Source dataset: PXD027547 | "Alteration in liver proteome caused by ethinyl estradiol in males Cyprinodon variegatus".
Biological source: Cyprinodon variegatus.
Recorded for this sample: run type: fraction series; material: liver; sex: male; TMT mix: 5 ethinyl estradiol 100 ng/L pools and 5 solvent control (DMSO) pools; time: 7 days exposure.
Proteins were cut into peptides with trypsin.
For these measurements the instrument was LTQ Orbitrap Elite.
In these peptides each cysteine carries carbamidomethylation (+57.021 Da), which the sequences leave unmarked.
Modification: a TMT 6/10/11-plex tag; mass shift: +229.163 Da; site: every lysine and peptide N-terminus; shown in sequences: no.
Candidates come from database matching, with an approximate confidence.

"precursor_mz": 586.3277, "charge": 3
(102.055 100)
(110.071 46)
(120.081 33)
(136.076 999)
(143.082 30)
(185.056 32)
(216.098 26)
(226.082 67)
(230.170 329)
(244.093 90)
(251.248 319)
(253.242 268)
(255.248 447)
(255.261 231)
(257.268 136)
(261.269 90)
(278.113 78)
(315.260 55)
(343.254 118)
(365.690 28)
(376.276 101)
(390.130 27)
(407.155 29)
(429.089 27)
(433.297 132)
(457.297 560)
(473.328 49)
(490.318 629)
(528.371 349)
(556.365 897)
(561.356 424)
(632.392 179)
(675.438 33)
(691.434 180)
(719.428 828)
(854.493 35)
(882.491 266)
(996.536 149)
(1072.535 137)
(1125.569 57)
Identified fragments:
376.276	y1 +K
433.297	y2 +G
490.318	y3 +G
561.356	y4 +A
632.392	y5 +A
343.254	b1 +I
457.297	b2 +N
556.365	b3 +V
719.428	b4 +Y
882.491	b5 +Y
996.536	b6 +N
1125.569	b7 +E
315.260	a1
528.371	a3
691.434	a4
854.493	a5
143.082	internal AA
216.098	internal NE-CO
226.082	internal NE-H2O
244.093	internal NE
278.113	internal YN
407.155	internal YNE
102.055	immonium E
136.076	immonium Y
230.170	cleaved tag
Proposed sequence: INVYYNEAAGGK
How sure: 0.99
Mods: only the fixed ones
Formula: C74[13C]8H127N17[15N]2O23
Monoisotopic mass: 1755.9561 Da
Error: +2.9 ppm
Explained intensity: 78%
Cleavages seen: 11 of 11
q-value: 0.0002
Source protein: Tubulin beta chain (A0A3Q2DJM2)
Organism: Cyprinodon variegatus
Residues the ladder does not order: none